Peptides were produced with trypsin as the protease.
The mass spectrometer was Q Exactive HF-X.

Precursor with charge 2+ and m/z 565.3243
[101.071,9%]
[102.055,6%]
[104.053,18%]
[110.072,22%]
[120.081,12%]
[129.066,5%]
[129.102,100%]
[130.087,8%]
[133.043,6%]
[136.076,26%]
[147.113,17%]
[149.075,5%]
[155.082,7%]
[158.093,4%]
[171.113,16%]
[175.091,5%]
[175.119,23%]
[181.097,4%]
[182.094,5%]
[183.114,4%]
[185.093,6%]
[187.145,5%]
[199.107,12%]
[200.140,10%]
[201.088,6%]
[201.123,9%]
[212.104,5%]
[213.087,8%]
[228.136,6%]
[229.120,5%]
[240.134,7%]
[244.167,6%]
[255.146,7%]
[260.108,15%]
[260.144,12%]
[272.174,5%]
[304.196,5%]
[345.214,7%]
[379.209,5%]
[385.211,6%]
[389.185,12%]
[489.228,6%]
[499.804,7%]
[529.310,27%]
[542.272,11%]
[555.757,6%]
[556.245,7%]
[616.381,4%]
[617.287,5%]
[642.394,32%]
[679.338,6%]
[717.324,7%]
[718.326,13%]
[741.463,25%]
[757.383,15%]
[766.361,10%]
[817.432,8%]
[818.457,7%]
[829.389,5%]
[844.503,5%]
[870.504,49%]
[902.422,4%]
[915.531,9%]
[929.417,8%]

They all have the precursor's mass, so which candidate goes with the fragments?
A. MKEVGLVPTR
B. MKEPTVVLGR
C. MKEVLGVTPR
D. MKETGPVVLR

Best fit: C

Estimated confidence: 99%
Matched peaks: {"imm E": 102.055, "imm M": 104.053, "y1-NH3": 158.093, "y1": 175.119, "y2-NH3": 255.146, "b2": 260.144, "y2": 272.174, "b3": 389.185, "y9++": 499.804, "y5": 529.310, "y6": 642.394, "y7": 741.463, "y8": 870.504}